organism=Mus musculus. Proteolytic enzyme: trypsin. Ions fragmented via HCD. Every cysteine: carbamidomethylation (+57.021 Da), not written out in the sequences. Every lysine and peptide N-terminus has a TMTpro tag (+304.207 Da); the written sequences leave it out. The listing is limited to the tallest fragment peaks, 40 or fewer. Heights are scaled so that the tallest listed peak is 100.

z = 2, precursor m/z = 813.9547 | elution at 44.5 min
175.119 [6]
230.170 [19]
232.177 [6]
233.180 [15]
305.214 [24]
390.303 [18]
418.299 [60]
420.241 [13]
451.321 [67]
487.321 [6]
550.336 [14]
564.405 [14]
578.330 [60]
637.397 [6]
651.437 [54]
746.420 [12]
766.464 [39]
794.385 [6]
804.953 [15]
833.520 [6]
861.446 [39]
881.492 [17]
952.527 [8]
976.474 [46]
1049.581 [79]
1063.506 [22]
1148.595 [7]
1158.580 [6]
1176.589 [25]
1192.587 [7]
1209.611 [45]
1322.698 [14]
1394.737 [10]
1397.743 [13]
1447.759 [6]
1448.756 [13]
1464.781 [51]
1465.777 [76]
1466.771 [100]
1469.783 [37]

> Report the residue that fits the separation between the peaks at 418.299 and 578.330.
Spacing 160.031 -> cysteine (C) with carbamidomethylation, residue mass 160.031.

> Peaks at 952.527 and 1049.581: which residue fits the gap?
The interval measures 97.054 and matches proline (P), residue mass 97.053.

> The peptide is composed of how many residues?
Residue count: 9.

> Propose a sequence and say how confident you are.
LCPADDSIK
Estimated confidence: near certain, 99%

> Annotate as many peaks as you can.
[(451.321, "y1"), (564.405, "y2"), (651.437, "y3"), (766.464, "y4"), (881.492, "y5"), (952.527, "y6"), (1049.581, "y7"), (1209.611, "y8"), (418.299, "b1"), (578.330, "b2"), (746.420, "b4"), (861.446, "b5"), (976.474, "b6"), (1063.506, "b7"), (1176.589, "b8"), (1192.587, "y8-NH3"), (1158.580, "b8-H2O"), (390.303, "a1"), (550.336, "a2"), (1148.595, "a8"), (804.953, "parent-H2O^2+"), (305.214, "tag ion")]

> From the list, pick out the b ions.
b1, b2, b4, b5, b6, b7 and b8.